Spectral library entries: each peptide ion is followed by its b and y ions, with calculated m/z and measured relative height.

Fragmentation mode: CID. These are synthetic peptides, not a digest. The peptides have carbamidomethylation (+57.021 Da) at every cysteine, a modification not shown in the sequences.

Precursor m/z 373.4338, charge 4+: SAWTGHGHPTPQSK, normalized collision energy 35
851.437 0.01 y8
834.364 0.01 b8
794.416 0.01 y7
697.305 0.01 b7
666.826 0.01 y12(2+)
657.357 0.01 y6
640.284 0.01 b6
629.292 0.01 b12(2+)
573.786 0.03 y11(2+)
565.262 0.01 b11(2+)
560.304 0.01 y5
523.262 0.02 y10(2+)
516.736 0.01 b10(2+)
503.225 0.01 b5
494.752 0.01 y9(2+)
468.565 0.11 y13(3+)
466.212 0.01 b9(2+)
459.256 0.06 y4
448.874 0.01 b13(3+)
444.886 1.00 y12(3+)
426.222 0.01 y8(2+)
419.863 0.01 b12(3+)
417.686 0.04 b8(2+)
397.711 0.01 y7(2+)
382.860 0.02 y11(3+)
377.177 0.01 b11(3+)
362.203 0.01 y3
349.177 0.01 y10(3+)
349.156 0.01 b7(2+)
345.156 0.05 b3
329.182 0.01 y6(2+)
320.646 0.01 b6(2+)
311.144 0.01 b9(3+)
284.484 0.01 y8(3+)
280.656 0.01 y5(2+)
278.793 0.01 b8(3+)
265.477 0.01 y7(3+)
234.145 0.01 y2
159.076 0.08 b2
147.113 0.01 y1
117.576 0.01 y2(2+)

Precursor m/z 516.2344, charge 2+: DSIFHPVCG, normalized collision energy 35
956.429 0.01 b8
916.435 0.01 y8
829.403 0.23 y7
796.399 0.45 b7
716.318 0.74 y6
697.330 0.01 b6
600.278 0.21 b5
569.250 0.23 y5
478.718 1.00 b8(2+)
463.219 0.16 b4
458.721 0.23 y8(2+)
432.191 0.23 y4
415.205 0.24 y7(2+)
398.703 0.05 b7(2+)
349.169 0.01 b6(2+)
335.138 0.01 y3
316.150 0.11 b3
285.129 0.01 y5(2+)
236.070 0.26 y2
203.066 0.08 b2

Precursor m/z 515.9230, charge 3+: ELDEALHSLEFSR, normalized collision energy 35
1137.542 0.01 b10
1008.500 0.01 b9
988.521 0.01 y8
895.416 0.01 b8
875.437 0.01 y7
808.384 0.01 b7
738.378 0.04 y6
708.859 0.02 y12(2+)
686.325 0.02 b12(2+)
671.325 0.01 b6
652.318 0.67 y11(2+)
651.346 0.08 y5
594.804 0.21 y10(2+)
569.275 0.02 b10(2+)
558.241 0.01 b5
538.262 0.88 y4
530.283 1.00 y9(2+)
504.753 0.22 b9(2+)
494.764 0.91 y8(2+)
487.203 0.12 b4
448.211 0.03 b8(2+)
438.222 0.66 y7(2+)
409.219 0.54 y3
404.695 0.01 b7(2+)
369.693 0.03 y6(2+)
358.161 0.01 b3
326.177 0.01 y5(2+)
269.635 0.04 y4(2+)
262.151 0.14 y2
243.134 0.03 b2
205.113 0.03 y3(2+)
175.119 0.02 y1

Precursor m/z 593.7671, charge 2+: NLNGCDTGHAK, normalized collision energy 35
1040.421 0.12 b10
969.384 0.13 b9
959.400 0.90 y9
845.357 0.52 y8
832.325 0.04 b8
788.336 0.09 y7
775.304 0.02 b7
674.256 0.34 b6
628.305 0.26 y6
559.229 0.05 b5
536.746 0.20 y10(2+)
520.714 0.01 b10(2+)
513.278 1.00 y5
485.196 0.01 b9(2+)
480.204 0.32 y9(2+)
423.182 0.03 y8(2+)
412.230 0.16 y4
399.199 0.03 b4
342.177 0.03 b3
228.134 0.18 b2
218.150 0.04 y2

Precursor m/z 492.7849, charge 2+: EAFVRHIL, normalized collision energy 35
855.520 0.01 y7
853.468 0.03 b7
784.483 0.14 y6
740.384 0.36 b6
637.414 0.13 y5
603.325 0.04 b5
538.346 0.14 y4
447.224 0.01 b4
428.264 0.10 y7(2+)
427.238 1.00 b7(2+)
392.745 0.28 y6(2+)
382.245 0.03 y3
370.696 0.17 b6(2+)
348.155 0.08 b3
319.211 0.01 y5(2+)
302.166 0.01 b5(2+)
245.186 0.09 y2
201.087 0.05 b2

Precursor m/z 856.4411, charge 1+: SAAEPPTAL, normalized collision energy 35
769.409 0.01 y8
725.346 0.53 b8
698.372 0.04 y7
654.309 0.09 b7
627.335 0.05 y6
553.262 0.01 b6
498.292 1.00 y5
456.209 0.01 b5
401.239 0.04 y4
359.156 0.01 b4
304.187 0.01 y3